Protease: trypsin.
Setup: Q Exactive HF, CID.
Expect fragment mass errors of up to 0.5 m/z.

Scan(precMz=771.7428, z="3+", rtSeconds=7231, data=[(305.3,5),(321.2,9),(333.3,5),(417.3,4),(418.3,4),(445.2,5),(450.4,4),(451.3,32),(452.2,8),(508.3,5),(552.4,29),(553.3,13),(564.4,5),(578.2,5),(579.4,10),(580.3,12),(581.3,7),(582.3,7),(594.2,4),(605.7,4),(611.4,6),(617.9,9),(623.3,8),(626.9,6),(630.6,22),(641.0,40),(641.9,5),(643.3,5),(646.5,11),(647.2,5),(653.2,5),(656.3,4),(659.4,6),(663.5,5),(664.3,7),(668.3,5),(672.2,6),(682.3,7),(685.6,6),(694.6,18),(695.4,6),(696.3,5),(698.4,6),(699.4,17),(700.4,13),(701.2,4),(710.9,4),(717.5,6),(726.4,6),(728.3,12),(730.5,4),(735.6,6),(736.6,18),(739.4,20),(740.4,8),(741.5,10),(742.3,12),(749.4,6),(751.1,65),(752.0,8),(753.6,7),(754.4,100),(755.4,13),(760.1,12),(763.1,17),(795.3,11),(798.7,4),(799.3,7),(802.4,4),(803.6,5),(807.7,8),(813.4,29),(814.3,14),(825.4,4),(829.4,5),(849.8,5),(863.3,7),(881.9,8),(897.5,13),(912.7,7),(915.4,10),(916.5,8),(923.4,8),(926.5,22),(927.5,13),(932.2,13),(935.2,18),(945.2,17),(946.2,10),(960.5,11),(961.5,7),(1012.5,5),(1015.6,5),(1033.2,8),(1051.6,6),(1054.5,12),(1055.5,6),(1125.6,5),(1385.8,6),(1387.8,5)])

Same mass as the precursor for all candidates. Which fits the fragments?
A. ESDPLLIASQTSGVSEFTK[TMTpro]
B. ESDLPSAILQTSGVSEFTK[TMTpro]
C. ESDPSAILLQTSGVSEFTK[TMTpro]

B = ESDLPSAILQTSGVSEFTK[TMTpro]. b and y ions that find a matching peak: 10 for A, 16 for B and 14 for C.

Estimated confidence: 99%
Peaks accounted for: 445.2: b4, 451.3: y1, 452.2: y1 isotope, 552.4: y2, 553.3: y2 isotope, 630.6: y9 2+, 694.6: y10 2+, 699.4: y3, 751.1: y11 2+, 795.3: b8-H2O, 807.7: y12 2+, 813.4: b8, 814.3: b8 isotope, 897.5: y5-H2O, 915.4: y5, 926.5: b9, 927.5: b9 isotope, 932.2: b18 2+, 935.2: y15 2+, 1054.5: b10, 1055.5: b10 isotope, 1387.8: y10